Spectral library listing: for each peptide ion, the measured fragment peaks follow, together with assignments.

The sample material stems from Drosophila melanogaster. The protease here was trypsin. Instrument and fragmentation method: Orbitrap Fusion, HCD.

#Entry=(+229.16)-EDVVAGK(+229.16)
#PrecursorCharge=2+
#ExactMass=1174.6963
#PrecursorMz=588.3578
m/z, intensità, assegnazione
158.092, 9, 
173.150, 4, 
175.119, 43, 
176.160, 7, 
186.153, 4, 
188.160, 8, 
230.077, 18, 
230.170, 100, cleaved tag
248.181, 15, 
271.176, 8, 
287.098, 15, 
288.203, 4, 
315.259, 10, 
331.218, 11, a1
343.254, 15, 
359.212, 18, b1
376.275, 41, y1
399.713, 4, 
400.215, 4, 
402.255, 5, 
433.297, 28, y2
444.301, 4, 
472.296, 17, 
474.239, 76, b2
504.334, 42, y3
545.313, 8, a3
546.381, 8, 
548.324, 16, 
573.308, 38, b3
574.332, 8, 
579.331, 4, 
579.352, 5, parent-H2O^2
601.339, 17, 
603.402, 30, y4
644.382, 6, a4
647.429, 6, 
663.351, 20, 
672.376, 39, b4
702.471, 31, y5
703.373, 8, 
729.398, 13, 
743.413, 20, b5
776.435, 12, 
798.419, 7, 
800.436, 7, b6
816.430, 14, 
817.500, 17, y6
832.415, 10, 
834.441, 4, 
859.474, 5, 
869.457, 4, 
887.467, 14, 
888.470, 17, 
945.499, 6, 
946.543, 12, 
999.517, 4, 
1000.516, 5, 
1000.568, 5, 
1001.569, 6, 
1016.536, 13, 
1017.539, 32, 
1017.585, 18, 
1018.588, 50, 
1020.594, 35, 
Reliability: high, 99%

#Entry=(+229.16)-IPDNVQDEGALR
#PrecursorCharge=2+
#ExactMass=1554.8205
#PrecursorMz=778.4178
m/z, intensità, assegnazione
120.081, 4, 
158.092, 5, y1-NH3
173.149, 2, 
175.119, 28, y1
175.156, 2, 
176.159, 5, 
188.159, 4, 
190.097, 3, 
213.087, 3, PD internal
229.167, 3, 
229.186, 2, 
230.170, 100, cleaved tag
248.180, 18, 
271.176, 4, y2-NH3
273.212, 2, 
288.202, 2, y2
305.160, 10, 
315.259, 44, a1
327.129, 7, PDN internal
343.254, 40, b1
344.108, 5, 
376.275, 6, 
398.202, 3, 
416.261, 15, y4
418.244, 2, 
426.198, 5, PDNV internal
429.197, 6, 
435.271, 5, 
457.191, 5, 
459.312, 5, 
513.323, 2, 
527.293, 3, y5-H2O
530.313, 5, 
545.303, 34, y5
555.333, 10, b3
660.330, 4, y6
669.283, 4, PDNVQD internal
669.376, 7, b4
734.346, 4, 
742.392, 4, 
745.934, 12, 
746.435, 28, 
768.444, 5, b5
788.389, 5, y7
832.440, 3, 
887.458, 3, y8
896.503, 3, b6
919.471, 3, 
956.488, 7, 
984.473, 4, y9-NH3
1001.500, 29, y9
1004.560, 3, 
1011.529, 6, b7
1116.525, 5, y10
1196.553, 4, y11-NH3
1213.578, 65, y11
1244.689, 3, 
1326.663, 4, 
1333.736, 3, 
1334.736, 3, 
1336.744, 3, 
1380.676, 2, 
1397.700, 6, 
1398.699, 13, 
Reliability: high, 99%

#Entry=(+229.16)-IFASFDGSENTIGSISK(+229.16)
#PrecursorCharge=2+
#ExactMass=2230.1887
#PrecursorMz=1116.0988
m/z, intensità, assegnazione
120.081, 5, immonium F
176.159, 5, 
184.096, 4, 
188.159, 6, 
211.107, 5, 
229.118, 6, 
230.169, 100, cleaved tag
245.076, 8, 
247.128, 7, 
315.258, 38, a1
343.253, 55, b1
376.185, 4, 
376.274, 21, y1
394.196, 6, 
462.326, 9, a2
463.306, 46, y2
474.145, 4, 
490.321, 40, b2
533.363, 8, a3
549.288, 6, 
561.358, 31, b3
576.390, 14, y3
620.395, 6, a4
630.379, 4, b4-H2O
636.321, 5, 
648.390, 27, b4
663.422, 15, y4
693.341, 4, 
699.838, 4, 
720.443, 54, y5
764.379, 10, 
767.462, 5, a5
777.447, 4, b5-H2O
795.458, 10, b5
833.527, 16, y6
878.420, 4, 
879.423, 4, 
910.484, 45, b6
934.575, 11, y7
967.505, 8, b7
993.448, 4, 
994.452, 4, 
1026.544, 4, a8
1048.616, 10, y8
1054.537, 8, b8
1107.093, 5, parent-H2O^2
1122.491, 5, 
1155.583, 4, a9
1177.661, 4, y9
1183.579, 10, b9
1297.621, 11, b10
1302.557, 4, 
1303.563, 5, 
1321.711, 22, y11
1366.557, 4, 
1367.561, 5, 
1368.560, 6, 
1380.659, 5, b11-H2O
1398.669, 8, b11
1402.632, 4, 
1436.738, 6, y12
1583.805, 4, y13
1670.833, 4, y14
1888.941, 5, y16
Reliability: high, 99%